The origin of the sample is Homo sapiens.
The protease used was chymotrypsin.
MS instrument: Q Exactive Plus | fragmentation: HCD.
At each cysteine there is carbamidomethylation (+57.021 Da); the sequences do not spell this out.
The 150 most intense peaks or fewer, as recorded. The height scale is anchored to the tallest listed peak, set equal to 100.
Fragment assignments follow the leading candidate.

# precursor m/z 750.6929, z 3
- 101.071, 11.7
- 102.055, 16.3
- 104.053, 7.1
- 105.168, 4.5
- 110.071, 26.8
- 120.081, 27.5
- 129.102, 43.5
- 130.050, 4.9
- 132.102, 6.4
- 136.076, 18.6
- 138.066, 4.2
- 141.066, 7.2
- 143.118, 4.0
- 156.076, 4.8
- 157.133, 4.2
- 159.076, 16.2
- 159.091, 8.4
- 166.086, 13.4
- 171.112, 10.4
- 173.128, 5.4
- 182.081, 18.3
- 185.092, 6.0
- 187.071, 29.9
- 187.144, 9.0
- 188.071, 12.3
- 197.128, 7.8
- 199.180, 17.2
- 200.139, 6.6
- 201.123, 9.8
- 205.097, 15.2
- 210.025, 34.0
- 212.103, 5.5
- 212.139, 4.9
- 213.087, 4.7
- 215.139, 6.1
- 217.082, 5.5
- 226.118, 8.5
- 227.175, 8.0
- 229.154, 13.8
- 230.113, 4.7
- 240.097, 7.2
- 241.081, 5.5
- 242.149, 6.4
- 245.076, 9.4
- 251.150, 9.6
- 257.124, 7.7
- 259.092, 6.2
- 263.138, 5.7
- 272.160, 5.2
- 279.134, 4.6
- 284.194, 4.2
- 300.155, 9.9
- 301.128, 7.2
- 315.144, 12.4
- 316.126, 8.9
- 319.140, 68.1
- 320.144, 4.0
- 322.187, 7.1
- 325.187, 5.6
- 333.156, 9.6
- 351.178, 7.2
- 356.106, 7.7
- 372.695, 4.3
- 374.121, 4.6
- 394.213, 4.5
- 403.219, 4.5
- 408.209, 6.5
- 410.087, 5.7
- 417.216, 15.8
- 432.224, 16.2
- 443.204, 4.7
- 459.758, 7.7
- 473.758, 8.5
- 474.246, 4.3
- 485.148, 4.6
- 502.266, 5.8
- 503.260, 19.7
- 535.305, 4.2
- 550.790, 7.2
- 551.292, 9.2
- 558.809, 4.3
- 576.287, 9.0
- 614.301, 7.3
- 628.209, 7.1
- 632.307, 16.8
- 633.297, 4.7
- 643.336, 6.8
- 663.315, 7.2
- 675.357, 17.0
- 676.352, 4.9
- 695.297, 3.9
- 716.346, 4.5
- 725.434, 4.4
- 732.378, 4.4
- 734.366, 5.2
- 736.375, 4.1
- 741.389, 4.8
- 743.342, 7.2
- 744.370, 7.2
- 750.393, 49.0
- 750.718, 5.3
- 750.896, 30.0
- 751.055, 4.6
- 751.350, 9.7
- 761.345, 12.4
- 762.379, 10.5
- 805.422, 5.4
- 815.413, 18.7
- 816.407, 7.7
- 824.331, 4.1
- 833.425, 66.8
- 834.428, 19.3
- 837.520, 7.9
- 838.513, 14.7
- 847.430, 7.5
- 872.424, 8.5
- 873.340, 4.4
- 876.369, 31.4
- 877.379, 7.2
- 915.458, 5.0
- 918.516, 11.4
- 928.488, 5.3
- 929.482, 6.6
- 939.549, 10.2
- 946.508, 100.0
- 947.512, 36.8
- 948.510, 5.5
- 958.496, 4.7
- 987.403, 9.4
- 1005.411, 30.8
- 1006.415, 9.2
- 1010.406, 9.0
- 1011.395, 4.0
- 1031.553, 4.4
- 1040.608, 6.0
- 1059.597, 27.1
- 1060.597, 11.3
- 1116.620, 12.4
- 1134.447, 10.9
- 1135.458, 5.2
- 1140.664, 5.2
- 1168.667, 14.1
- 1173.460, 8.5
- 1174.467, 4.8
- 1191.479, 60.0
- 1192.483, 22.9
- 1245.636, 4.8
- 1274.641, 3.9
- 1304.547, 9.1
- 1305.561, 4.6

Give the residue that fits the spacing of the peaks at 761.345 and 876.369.
A difference of 115.024 is observed; it matches aspartate (D), residue mass 115.027.

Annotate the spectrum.
182.081: y1, 319.140: y2, 432.224: y3, 503.260: y4, 632.307: y5, 761.345: y6, 876.369: y7, 1005.411: y8, 1134.447: y9, 1191.479: y10, 351.178: b3, 576.287: b5, 675.357: b6, 833.425: b8, 417.216: b8++, 946.508: b9, 473.758: b9++, 1059.597: b10, 1116.620: b11, 558.809: b11++, 301.128: y2-H2O, 987.403: y8-H2O, 1173.460: y10-H2O, 372.695: b7-H2O++, 815.413: b8-H2O, 408.209: b8-H2O++, 929.482: b9-NH3, 918.516: a9, 141.066: int(SA-H2O), 143.118: int(LG-CO), 159.076: int(SA), 171.112: int(LG), 187.071: int(GE), 199.180: int(LL-CO), 217.082: int(ED-CO), 226.118: int(PQ), 227.175: int(LL), 241.081: int(EE-H2O), 245.076: int(ED), 251.150: int(LH), 259.092: int(EE), 272.160: int(SAL), 284.194: int(LLG), 300.155: int(LGE), 322.187: int(ALH), 325.187: int(PQV), 356.106: int(EED-H2O), 374.121: int(EED), 101.071: Imm-Q, 102.055: Imm-E, 110.071: Imm-H, 136.076: Imm-Y, 320.144: y2 iso1, 834.428: b8 iso1, 877.379: y7 iso1, 947.512: b9 iso1, 948.510: b9 iso2, 1006.415: y8 iso1, 1060.597: b10 iso1, 1135.458: y9 iso1, 1174.467: y10-H2O iso1, 1192.483: y10 iso1

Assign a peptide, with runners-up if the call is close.
1. VNHPQVSALLGEEDEEALHY | 0.99

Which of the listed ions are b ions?
b3, b5, b6, b8, b9, b10 and b11.